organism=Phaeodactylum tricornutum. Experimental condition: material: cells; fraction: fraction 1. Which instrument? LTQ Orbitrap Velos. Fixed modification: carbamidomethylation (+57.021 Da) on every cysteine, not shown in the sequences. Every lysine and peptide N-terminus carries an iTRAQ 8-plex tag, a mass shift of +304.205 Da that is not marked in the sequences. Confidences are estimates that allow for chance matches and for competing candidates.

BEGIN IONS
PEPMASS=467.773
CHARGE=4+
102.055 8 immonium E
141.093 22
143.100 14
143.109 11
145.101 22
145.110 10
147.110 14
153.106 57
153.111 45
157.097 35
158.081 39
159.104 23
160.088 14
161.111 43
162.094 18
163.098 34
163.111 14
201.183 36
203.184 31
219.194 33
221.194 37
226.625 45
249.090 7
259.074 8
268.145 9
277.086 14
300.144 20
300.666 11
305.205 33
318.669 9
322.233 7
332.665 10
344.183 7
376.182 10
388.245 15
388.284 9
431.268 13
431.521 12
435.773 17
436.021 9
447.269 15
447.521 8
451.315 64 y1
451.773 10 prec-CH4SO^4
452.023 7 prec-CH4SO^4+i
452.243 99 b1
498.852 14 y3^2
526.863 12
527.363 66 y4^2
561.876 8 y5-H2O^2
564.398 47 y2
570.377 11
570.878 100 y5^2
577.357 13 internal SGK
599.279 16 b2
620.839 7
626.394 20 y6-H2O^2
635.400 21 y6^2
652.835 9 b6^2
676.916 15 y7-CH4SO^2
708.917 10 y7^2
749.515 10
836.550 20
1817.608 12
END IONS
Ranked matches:
1) M[Oxidation]M[Oxidation]ESGKLK | 99%
Calculated monoisotopic mass: 1867.0675 Da